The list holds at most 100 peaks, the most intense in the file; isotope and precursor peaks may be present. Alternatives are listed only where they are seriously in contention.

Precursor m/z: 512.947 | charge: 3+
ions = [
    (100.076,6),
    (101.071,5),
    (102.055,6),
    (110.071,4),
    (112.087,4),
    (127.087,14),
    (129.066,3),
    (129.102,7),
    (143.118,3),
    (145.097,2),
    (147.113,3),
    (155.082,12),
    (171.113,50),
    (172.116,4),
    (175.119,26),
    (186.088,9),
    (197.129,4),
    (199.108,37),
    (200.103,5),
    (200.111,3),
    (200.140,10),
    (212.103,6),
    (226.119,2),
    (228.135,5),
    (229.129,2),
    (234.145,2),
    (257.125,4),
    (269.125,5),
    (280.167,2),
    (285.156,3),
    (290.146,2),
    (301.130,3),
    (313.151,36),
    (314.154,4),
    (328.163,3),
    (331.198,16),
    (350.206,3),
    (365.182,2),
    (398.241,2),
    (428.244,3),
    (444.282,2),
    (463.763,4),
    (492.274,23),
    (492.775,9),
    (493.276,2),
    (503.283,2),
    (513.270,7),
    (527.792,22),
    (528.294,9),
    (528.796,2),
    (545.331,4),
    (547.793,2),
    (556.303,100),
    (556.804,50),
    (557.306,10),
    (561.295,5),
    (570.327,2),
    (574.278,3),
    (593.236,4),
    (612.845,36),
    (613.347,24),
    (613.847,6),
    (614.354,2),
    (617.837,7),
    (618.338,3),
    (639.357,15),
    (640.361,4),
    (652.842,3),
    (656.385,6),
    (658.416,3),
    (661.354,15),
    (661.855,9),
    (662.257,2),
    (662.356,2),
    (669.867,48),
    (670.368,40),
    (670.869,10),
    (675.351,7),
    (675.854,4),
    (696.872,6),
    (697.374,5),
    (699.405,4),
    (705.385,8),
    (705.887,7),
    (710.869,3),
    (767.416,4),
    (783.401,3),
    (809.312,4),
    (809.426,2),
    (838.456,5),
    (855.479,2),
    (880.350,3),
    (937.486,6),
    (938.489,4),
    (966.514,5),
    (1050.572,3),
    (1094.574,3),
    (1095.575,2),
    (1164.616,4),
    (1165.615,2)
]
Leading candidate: (+26)-TANLGAGAAQPLRDR
Confidence in the match: 0.85
Modified residues: an acetaldehyde adduct on the N-terminus; Matched intensity: 79%; Species: Mus musculus; Order not fixed by the main ion series: A9-Q10, L12-R13
Annotation:
175.119 y1
290.146 y2
280.167 y4 2+
656.385 y5
855.479 y7
428.244 y7 2+
463.763 y8 2+
492.274 y9 2+
527.792 y10 2+
556.303 y11 2+
612.845 y12 2+
669.867 y13 2+
705.385 y14 2+
199.108 b2
313.151 b3
639.357 y5-NH3
767.416 y6-NH3
838.456 y7-NH3
966.514 y9-NH3
1094.574 y11-NH3
547.793 y11-NH3 2+
661.354 y13-NH3 2+
696.872 y14-NH3 2+
100.076 a1
171.113 a2
285.156 a3
129.066 internal-GA
186.088 internal-AN
200.103 internal-AQ
200.140 internal-NL-CO
226.119 internal-QP
228.135 internal-NL
257.125 internal-GAGA
328.163 internal-GAAQ
101.071 immonium Q
112.087 immonium R-NH3
172.116 a2 isotope
200.111 b2 isotope
314.154 b3 isotope
492.775 y9 2+ isotope
493.276 y9 2+ 2nd isotope
528.294 y10 2+ isotope
528.796 y10 2+ 2nd isotope
556.804 y11 2+ isotope
557.306 y11 2+ 2nd isotope
613.347 y12 2+ isotope
613.847 y12 2+ 2nd isotope
614.354 y12 2+ 3rd isotope
640.361 y5-NH3 isotope
661.855 y13-NH3 2+ isotope
662.356 y13-NH3 2+ 2nd isotope
670.368 y13 2+ isotope
670.869 y13 2+ 2nd isotope
697.374 y14-NH3 2+ isotope
705.887 y14 2+ isotope
1095.575 y11-NH3 isotope

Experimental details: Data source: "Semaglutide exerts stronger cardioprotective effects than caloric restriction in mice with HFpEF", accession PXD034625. The sample was obtained from Mus musculus. Experimental condition: material: blood plasma. Digestion enzyme: trypsin. Fragmentation type: HCD.